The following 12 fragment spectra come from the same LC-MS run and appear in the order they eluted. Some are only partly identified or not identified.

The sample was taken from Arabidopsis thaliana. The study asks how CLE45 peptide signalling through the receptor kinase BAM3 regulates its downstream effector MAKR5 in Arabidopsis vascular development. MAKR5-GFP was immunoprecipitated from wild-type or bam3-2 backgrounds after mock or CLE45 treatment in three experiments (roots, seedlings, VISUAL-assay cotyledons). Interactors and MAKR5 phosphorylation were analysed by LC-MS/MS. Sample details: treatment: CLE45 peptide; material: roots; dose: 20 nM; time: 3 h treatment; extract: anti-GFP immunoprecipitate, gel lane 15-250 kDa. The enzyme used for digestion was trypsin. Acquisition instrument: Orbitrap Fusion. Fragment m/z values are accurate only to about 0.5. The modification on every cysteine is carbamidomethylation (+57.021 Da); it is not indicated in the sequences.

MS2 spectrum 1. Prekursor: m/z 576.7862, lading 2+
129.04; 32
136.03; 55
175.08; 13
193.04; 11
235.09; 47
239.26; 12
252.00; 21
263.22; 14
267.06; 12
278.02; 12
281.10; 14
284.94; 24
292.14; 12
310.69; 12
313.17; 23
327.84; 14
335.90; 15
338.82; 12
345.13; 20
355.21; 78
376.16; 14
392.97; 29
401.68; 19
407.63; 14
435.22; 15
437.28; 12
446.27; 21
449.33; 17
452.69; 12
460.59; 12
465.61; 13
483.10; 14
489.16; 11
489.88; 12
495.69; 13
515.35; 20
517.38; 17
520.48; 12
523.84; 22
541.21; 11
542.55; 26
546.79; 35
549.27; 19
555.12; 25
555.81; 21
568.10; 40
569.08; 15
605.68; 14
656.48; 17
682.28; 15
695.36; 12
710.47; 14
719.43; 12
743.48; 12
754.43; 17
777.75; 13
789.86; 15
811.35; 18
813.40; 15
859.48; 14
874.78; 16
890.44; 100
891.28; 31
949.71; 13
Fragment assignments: no ion series assigned
Call: no confident match
Neutral mass: 1151.558 Da

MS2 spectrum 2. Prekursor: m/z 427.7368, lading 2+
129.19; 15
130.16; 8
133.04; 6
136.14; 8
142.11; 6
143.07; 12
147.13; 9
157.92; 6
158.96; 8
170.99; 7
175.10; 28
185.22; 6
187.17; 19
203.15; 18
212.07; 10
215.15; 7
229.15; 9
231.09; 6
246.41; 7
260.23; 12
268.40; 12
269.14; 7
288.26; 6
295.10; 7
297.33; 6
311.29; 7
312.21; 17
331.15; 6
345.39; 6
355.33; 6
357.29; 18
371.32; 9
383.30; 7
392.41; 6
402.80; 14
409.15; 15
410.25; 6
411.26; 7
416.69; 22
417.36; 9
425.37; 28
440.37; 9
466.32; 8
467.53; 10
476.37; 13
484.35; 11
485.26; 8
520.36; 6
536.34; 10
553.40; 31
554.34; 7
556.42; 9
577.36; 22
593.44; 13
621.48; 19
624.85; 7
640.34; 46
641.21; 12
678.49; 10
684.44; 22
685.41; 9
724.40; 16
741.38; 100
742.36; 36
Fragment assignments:
175.10 y1+
312.21 y2+
425.37 y3+
553.40 y4+
684.44 y5+
741.38 y6+
371.32 y6++
295.10 y2-NH3+
536.34 y4-NH3+
724.40 y6-NH3+
143.07 a2+
554.34 y4+ iso1
685.41 y5+ iso1
742.36 y6+ iso1
Call: LGMQLHR
Reliability: probable
Precursor error: -0.2 ppm; Bonds covered: 6 of 6; Neutral mass: 853.459 Da; Order taken from the database: none

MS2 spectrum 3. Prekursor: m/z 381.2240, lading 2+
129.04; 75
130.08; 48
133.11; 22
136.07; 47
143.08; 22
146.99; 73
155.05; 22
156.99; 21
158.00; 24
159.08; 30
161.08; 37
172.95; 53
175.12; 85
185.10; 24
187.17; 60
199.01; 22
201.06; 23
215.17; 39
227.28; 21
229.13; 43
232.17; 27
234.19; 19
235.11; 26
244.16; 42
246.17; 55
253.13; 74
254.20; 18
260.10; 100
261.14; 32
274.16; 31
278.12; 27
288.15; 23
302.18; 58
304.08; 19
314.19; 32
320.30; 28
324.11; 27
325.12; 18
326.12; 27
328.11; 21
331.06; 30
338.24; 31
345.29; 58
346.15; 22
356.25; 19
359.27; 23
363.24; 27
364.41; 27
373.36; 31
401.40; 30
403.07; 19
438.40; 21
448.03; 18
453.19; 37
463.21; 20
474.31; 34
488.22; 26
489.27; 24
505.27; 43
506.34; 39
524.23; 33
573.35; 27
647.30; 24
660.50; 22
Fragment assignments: no ion series assigned
Call: not identified
Neutral mass: 760.433 Da

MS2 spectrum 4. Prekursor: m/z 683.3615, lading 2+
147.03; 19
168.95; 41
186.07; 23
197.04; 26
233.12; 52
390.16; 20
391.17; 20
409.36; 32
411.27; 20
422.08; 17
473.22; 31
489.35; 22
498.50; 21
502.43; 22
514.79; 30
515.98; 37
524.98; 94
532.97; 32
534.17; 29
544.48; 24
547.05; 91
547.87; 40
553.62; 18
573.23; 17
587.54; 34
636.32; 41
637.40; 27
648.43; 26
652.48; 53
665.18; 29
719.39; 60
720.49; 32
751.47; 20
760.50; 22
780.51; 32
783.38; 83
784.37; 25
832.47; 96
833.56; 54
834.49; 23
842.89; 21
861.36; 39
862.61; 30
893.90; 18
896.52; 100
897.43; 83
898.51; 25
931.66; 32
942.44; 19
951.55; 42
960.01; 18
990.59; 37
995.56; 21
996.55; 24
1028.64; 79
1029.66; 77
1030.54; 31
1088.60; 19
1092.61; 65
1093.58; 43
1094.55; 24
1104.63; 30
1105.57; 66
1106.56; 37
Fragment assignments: no ion series assigned
Call: no peptide assigned
Neutral mass: 1364.708 Da

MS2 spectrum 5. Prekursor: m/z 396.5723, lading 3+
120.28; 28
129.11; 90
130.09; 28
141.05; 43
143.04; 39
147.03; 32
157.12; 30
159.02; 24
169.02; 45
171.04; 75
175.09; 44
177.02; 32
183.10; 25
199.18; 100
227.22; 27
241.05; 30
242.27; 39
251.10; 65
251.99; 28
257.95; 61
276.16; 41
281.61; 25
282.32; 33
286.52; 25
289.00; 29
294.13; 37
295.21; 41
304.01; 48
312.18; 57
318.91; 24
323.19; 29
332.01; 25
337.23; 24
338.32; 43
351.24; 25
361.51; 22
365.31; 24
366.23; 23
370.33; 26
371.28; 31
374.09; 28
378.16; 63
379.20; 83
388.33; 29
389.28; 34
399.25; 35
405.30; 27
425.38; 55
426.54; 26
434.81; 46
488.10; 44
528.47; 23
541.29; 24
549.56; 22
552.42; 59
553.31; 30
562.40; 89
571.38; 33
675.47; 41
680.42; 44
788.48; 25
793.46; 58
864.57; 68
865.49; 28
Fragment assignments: no ion series assigned
Call: not identified
Neutral mass: 1186.695 Da

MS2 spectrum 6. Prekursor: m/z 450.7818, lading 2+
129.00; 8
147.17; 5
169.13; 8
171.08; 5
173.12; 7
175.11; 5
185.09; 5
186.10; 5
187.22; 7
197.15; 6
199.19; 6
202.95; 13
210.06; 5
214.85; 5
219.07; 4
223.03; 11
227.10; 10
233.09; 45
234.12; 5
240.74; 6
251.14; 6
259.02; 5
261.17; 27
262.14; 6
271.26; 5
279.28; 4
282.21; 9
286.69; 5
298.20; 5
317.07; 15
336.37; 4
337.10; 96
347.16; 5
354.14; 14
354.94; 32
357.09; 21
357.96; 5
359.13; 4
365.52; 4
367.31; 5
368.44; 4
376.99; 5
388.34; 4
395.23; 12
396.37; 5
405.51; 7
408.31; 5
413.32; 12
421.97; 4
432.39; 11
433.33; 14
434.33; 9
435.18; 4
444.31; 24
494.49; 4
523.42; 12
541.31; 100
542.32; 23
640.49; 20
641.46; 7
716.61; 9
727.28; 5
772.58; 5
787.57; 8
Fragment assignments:
147.17 y1+
347.16 y3+
444.31 y4+
541.31 y5+
640.49 y6+
787.57 y7+
261.17 b2+
523.42 y5-H2O+
233.09 a2+
542.32 y5+ iso1
Call: IFVPPSIK
Reliability: confident
Precursor error: +1.1 ppm; Bonds covered: 6 of 7; Neutral mass: 899.549 Da; Order taken from the database: S6-I7

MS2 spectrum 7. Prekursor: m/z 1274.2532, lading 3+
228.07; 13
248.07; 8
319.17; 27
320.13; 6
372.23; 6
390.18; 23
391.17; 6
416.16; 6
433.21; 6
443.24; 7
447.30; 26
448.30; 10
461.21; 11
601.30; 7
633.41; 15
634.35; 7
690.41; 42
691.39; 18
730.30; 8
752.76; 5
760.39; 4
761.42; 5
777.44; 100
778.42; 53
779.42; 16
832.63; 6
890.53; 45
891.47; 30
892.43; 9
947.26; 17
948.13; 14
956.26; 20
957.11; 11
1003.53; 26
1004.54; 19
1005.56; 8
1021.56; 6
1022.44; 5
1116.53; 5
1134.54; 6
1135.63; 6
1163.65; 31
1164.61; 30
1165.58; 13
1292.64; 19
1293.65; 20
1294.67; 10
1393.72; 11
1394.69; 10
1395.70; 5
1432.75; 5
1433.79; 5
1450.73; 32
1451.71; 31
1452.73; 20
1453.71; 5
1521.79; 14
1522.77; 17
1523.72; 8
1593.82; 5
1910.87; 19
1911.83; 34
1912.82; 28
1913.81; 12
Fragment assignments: no ion series assigned
Call: no reliable match
Neutral mass: 3819.738 Da

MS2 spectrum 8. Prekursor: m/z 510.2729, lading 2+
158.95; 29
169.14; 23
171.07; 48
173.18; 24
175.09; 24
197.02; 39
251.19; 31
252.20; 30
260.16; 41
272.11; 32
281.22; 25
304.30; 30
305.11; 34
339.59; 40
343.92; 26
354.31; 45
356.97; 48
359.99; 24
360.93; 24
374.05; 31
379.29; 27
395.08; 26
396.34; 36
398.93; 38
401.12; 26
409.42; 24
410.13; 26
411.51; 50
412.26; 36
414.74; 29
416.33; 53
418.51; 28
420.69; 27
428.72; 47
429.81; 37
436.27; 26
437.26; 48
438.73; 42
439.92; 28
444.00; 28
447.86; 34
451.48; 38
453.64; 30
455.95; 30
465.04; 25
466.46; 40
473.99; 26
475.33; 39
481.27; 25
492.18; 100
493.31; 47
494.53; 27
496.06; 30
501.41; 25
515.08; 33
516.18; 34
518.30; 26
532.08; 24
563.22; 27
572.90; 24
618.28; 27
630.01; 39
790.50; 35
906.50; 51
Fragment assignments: no ion series assigned
Call: no peptide assigned
Neutral mass: 1018.531 Da

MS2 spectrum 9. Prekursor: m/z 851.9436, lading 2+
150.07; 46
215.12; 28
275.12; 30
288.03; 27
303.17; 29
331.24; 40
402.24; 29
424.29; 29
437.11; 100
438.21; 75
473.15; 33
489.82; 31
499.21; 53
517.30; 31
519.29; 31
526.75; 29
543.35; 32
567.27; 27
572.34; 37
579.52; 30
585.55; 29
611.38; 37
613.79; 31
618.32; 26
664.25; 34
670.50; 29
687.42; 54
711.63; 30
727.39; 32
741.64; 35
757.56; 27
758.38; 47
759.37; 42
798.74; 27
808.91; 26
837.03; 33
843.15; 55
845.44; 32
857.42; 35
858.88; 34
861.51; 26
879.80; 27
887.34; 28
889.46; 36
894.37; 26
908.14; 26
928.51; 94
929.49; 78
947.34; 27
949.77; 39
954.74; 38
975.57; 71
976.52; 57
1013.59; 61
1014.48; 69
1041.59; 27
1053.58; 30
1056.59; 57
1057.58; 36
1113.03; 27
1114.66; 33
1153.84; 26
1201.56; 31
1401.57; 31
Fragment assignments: no ion series assigned
Call: unknown
Neutral mass: 1701.873 Da

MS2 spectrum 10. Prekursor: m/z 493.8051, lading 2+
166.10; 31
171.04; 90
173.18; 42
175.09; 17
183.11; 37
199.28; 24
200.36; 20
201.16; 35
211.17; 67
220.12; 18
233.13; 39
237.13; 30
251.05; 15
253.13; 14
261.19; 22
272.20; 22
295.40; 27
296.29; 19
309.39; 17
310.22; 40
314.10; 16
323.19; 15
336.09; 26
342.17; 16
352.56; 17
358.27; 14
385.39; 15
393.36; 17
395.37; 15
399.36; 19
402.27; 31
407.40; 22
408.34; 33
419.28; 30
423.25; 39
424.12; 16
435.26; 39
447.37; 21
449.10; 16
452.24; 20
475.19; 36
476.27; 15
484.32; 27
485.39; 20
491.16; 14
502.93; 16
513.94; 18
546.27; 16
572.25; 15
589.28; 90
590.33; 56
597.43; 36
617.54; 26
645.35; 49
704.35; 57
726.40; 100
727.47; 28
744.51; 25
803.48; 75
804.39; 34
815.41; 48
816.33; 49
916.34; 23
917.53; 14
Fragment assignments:
175.09 y1+
272.20 y2+
385.39 y3+
484.32 y4+
597.43 y5+
726.40 y6+
261.19 b2+
233.13 a2+
727.47 y6+ iso1
Call: FLELVLPR
Reliability: probable
Precursor error: -0.4 ppm; Bonds covered: 6 of 7; Neutral mass: 985.596 Da; Order taken from the database: F1-L2

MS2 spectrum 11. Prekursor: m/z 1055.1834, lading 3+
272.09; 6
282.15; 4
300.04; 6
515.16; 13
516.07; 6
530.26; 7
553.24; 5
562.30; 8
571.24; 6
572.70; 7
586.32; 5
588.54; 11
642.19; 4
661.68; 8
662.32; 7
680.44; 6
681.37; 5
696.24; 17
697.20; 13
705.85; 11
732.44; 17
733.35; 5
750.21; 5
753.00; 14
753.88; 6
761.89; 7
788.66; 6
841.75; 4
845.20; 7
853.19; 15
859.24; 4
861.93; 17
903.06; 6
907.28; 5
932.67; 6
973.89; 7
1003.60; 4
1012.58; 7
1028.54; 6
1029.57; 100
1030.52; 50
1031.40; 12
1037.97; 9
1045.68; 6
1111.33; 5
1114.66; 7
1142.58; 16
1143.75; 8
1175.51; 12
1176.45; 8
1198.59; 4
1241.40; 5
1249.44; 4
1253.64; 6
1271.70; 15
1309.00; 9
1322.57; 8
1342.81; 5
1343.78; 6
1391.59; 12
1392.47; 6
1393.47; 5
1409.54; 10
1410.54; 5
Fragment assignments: no ion series assigned
Call: no confident match
Neutral mass: 3162.528 Da

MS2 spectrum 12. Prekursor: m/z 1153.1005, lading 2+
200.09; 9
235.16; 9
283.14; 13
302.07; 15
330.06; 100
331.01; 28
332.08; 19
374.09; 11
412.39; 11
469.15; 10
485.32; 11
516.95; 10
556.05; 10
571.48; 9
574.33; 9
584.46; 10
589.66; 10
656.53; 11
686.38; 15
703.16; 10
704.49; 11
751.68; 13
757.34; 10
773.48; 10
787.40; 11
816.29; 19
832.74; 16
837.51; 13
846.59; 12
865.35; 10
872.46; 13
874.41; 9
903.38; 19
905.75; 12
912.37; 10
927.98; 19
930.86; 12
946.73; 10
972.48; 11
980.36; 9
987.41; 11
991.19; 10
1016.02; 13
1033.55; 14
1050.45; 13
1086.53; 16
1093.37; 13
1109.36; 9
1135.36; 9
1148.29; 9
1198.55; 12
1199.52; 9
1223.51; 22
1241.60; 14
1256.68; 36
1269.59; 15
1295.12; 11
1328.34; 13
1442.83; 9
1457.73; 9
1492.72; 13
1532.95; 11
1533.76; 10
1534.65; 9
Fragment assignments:
571.48 y5+
686.38 y6+
757.34 y7+
1532.95 y14+
773.48 b8+
1457.73 y13-H2O+
1533.76 y14+ iso1
Call: DVLDGSSVGFVETLEADLVALR
Reliability: likely
Neutral mass: 2304.186 Da